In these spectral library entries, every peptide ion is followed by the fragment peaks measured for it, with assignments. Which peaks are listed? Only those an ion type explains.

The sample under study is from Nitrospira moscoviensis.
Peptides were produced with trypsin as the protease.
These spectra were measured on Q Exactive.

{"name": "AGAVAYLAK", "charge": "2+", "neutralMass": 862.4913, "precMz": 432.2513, "msms": [
  {"Mz": 72.081, "ab": 100, "annotation": "immonium V"},
  {"Mz": 84.081, "ab": 22, "annotation": "immonium K-NH3"},
  {"Mz": 86.097, "ab": 55, "annotation": "immonium L/I"},
  {"Mz": 101.071, "ab": 39, "annotation": "a2"},
  {"Mz": 129.065, "ab": 82, "annotation": "b2"},
  {"Mz": 129.102, "ab": 28, "annotation": "y1-H2O"},
  {"Mz": 130.086, "ab": 13, "annotation": "y1-NH3"},
  {"Mz": 136.075, "ab": 24, "annotation": "immonium Y"},
  {"Mz": 143.117, "ab": 43, "annotation": "int(AV-CO)"},
  {"Mz": 147.112, "ab": 30, "annotation": "y1"},
  {"Mz": 171.112, "ab": 19, "annotation": "int(AV)"},
  {"Mz": 200.102, "ab": 50, "annotation": "b3"},
  {"Mz": 200.139, "ab": 7, "annotation": "y2-H2O"},
  {"Mz": 201.123, "ab": 4, "annotation": "y2-NH3"},
  {"Mz": 207.112, "ab": 8, "annotation": "int(AY-CO)"},
  {"Mz": 218.149, "ab": 40, "annotation": "y2"},
  {"Mz": 228.133, "ab": 8, "annotation": "int(GAV)"},
  {"Mz": 235.106, "ab": 25, "annotation": "int(AY)"},
  {"Mz": 242.148, "ab": 7, "annotation": "int(AVA)"},
  {"Mz": 249.158, "ab": 4, "annotation": "int(YL-CO)"},
  {"Mz": 271.175, "ab": 15, "annotation": "a4"},
  {"Mz": 277.154, "ab": 7, "annotation": "int(YL)"},
  {"Mz": 299.170, "ab": 8, "annotation": "b4"},
  {"Mz": 331.233, "ab": 25, "annotation": "y3"},
  {"Mz": 334.174, "ab": 16, "annotation": "int(VAY)"},
  {"Mz": 348.190, "ab": 22, "annotation": "int(AYL)"},
  {"Mz": 405.212, "ab": 5, "annotation": "int(AVAY)"},
  {"Mz": 419.226, "ab": 5, "annotation": "int(AYLA)"},
  {"Mz": 494.295, "ab": 17, "annotation": "y4"},
  {"Mz": 565.331, "ab": 45, "annotation": "y5"},
  {"Mz": 664.397, "ab": 13, "annotation": "y6"},
  {"Mz": 735.433, "ab": 4, "annotation": "y7"},
  {"Mz": 792.451, "ab": 5, "annotation": "y8"}
]}
Chance of being right: 0.99

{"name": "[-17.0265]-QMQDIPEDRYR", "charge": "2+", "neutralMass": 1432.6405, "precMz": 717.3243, "msms": [
  {"Mz": 112.086, "ab": 10, "annotation": "immonium R-NH3"},
  {"Mz": 175.118, "ab": 21, "annotation": "y1"},
  {"Mz": 243.078, "ab": 12, "annotation": "b2"},
  {"Mz": 244.090, "ab": 19, "annotation": "int(QD)"},
  {"Mz": 338.180, "ab": 11, "annotation": "y2"},
  {"Mz": 371.137, "ab": 27, "annotation": "b3"},
  {"Mz": 418.204, "ab": 40, "annotation": "y6^2+"},
  {"Mz": 474.746, "ab": 100, "annotation": "y7^2+"},
  {"Mz": 486.160, "ab": 33, "annotation": "b4"},
  {"Mz": 494.274, "ab": 18, "annotation": "y3"},
  {"Mz": 818.364, "ab": 32, "annotation": "y6-NH3"}
]}
Chance of being right: 0.99

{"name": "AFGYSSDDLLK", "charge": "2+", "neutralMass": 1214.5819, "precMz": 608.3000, "msms": [
  {"Mz": 84.082, "ab": 15, "annotation": "immonium K-NH3"},
  {"Mz": 86.097, "ab": 26, "annotation": "immonium L/I"},
  {"Mz": 120.081, "ab": 100, "annotation": "immonium F"},
  {"Mz": 129.103, "ab": 19, "annotation": "y1-H2O"},
  {"Mz": 130.087, "ab": 11, "annotation": "y1-NH3"},
  {"Mz": 136.076, "ab": 33, "annotation": "immonium Y"},
  {"Mz": 147.113, "ab": 13, "annotation": "y1"},
  {"Mz": 157.061, "ab": 1, "annotation": "int(SS-H2O)"},
  {"Mz": 175.072, "ab": 2, "annotation": "int(SS)"},
  {"Mz": 177.103, "ab": 2, "annotation": "int(FG-CO)"},
  {"Mz": 191.118, "ab": 84, "annotation": "a2"},
  {"Mz": 193.098, "ab": 12, "annotation": "int(GY-CO)"},
  {"Mz": 199.181, "ab": 2, "annotation": "int(LL-CO)"},
  {"Mz": 201.124, "ab": 2, "annotation": "int(DL-CO)"},
  {"Mz": 205.097, "ab": 3, "annotation": "int(FG)"},
  {"Mz": 219.113, "ab": 28, "annotation": "b2"},
  {"Mz": 221.092, "ab": 3, "annotation": "int(GY)"},
  {"Mz": 223.108, "ab": 1, "annotation": "int(YS-CO)"},
  {"Mz": 227.176, "ab": 1, "annotation": "int(LL)"},
  {"Mz": 229.119, "ab": 2, "annotation": "int(DL)"},
  {"Mz": 242.187, "ab": 1, "annotation": "y2-H2O"},
  {"Mz": 251.103, "ab": 1, "annotation": "int(YS)"},
  {"Mz": 260.198, "ab": 8, "annotation": "y2"},
  {"Mz": 276.135, "ab": 13, "annotation": "b3"},
  {"Mz": 308.123, "ab": 1, "annotation": "int(GYS)"},
  {"Mz": 318.092, "ab": 3, "annotation": "int(SDD)"},
  {"Mz": 344.146, "ab": 2, "annotation": "int(DDL)"},
  {"Mz": 373.281, "ab": 6, "annotation": "y3"},
  {"Mz": 405.126, "ab": 7, "annotation": "int(SSDD)"},
  {"Mz": 431.179, "ab": 2, "annotation": "int(SDDL)"},
  {"Mz": 488.311, "ab": 5, "annotation": "y4"},
  {"Mz": 603.337, "ab": 2, "annotation": "y5"},
  {"Mz": 690.368, "ab": 6, "annotation": "y6"},
  {"Mz": 777.401, "ab": 16, "annotation": "y7"},
  {"Mz": 940.464, "ab": 4, "annotation": "y8"},
  {"Mz": 997.486, "ab": 16, "annotation": "y9"}
]}
Chance of being right: 0.99

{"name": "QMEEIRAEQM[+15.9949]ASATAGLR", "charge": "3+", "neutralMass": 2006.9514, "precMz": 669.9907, "msms": [
  {"Mz": 143.118, "ab": 6, "annotation": "int(GL-CO)"},
  {"Mz": 145.097, "ab": 6, "annotation": "int(AT-CO)"},
  {"Mz": 155.082, "ab": 11, "annotation": "int(AT-H2O)"},
  {"Mz": 158.092, "ab": 9, "annotation": "y1-NH3"},
  {"Mz": 159.077, "ab": 6, "annotation": "int(AS)"},
  {"Mz": 171.113, "ab": 7, "annotation": "int(GL)"},
  {"Mz": 173.092, "ab": 11, "annotation": "int(AT)"},
  {"Mz": 175.119, "ab": 69, "annotation": "y1"},
  {"Mz": 191.084, "ab": 7, "annotation": "int(M[+15.9949]A-CO)"},
  {"Mz": 212.103, "ab": 7, "annotation": "int(ASA-H2O)"},
  {"Mz": 219.080, "ab": 9, "annotation": "int(M[+15.9949]A)"},
  {"Mz": 230.115, "ab": 6, "annotation": "int(ASA)"},
  {"Mz": 231.097, "ab": 6, "annotation": "int(EE-CO)"},
  {"Mz": 241.082, "ab": 24, "annotation": "int(EE-H2O)"},
  {"Mz": 242.150, "ab": 6, "annotation": "int(AGL)"},
  {"Mz": 243.081, "ab": 27, "annotation": "b2-NH3"},
  {"Mz": 259.094, "ab": 39, "annotation": "int(EE)"},
  {"Mz": 288.202, "ab": 14, "annotation": "y2"},
  {"Mz": 328.199, "ab": 13, "annotation": "y3-NH3"},
  {"Mz": 329.191, "ab": 11, "annotation": "y7-H2O^2+"},
  {"Mz": 345.225, "ab": 27, "annotation": "y3"},
  {"Mz": 357.189, "ab": 8, "annotation": "int(RAE)"},
  {"Mz": 372.124, "ab": 31, "annotation": "b3-NH3"},
  {"Mz": 399.236, "ab": 10, "annotation": "y4-NH3"},
  {"Mz": 416.262, "ab": 35, "annotation": "y4"},
  {"Mz": 485.247, "ab": 21, "annotation": "int(RAEQ)"},
  {"Mz": 501.167, "ab": 28, "annotation": "b4-NH3"},
  {"Mz": 517.311, "ab": 59, "annotation": "y5"},
  {"Mz": 570.341, "ab": 6, "annotation": "y6-H2O"},
  {"Mz": 588.347, "ab": 65, "annotation": "y6"},
  {"Mz": 623.269, "ab": 12, "annotation": "b10-NH3^2+"},
  {"Mz": 657.361, "ab": 25, "annotation": "y7-H2O"},
  {"Mz": 675.381, "ab": 100, "annotation": "y7"},
  {"Mz": 689.354, "ab": 13, "annotation": "y13^2+"},
  {"Mz": 713.894, "ab": 12, "annotation": "y14-CH4SO^2+"},
  {"Mz": 728.405, "ab": 15, "annotation": "y8-H2O"},
  {"Mz": 745.890, "ab": 9, "annotation": "y14^2+"},
  {"Mz": 746.415, "ab": 62, "annotation": "y8"},
  {"Mz": 770.351, "ab": 19, "annotation": "b6-NH3"},
  {"Mz": 778.411, "ab": 8, "annotation": "y15-CH4SO^2+"},
  {"Mz": 810.413, "ab": 8, "annotation": "y15^2+"},
  {"Mz": 829.451, "ab": 15, "annotation": "y9-CH4SO"},
  {"Mz": 841.396, "ab": 10, "annotation": "b7-NH3"},
  {"Mz": 893.452, "ab": 9, "annotation": "y9"},
  {"Mz": 970.429, "ab": 48, "annotation": "b8-NH3"},
  {"Mz": 1098.488, "ab": 44, "annotation": "b9-NH3"},
  {"Mz": 1245.527, "ab": 7, "annotation": "b10-NH3"}
]}
Chance of being right: 0.99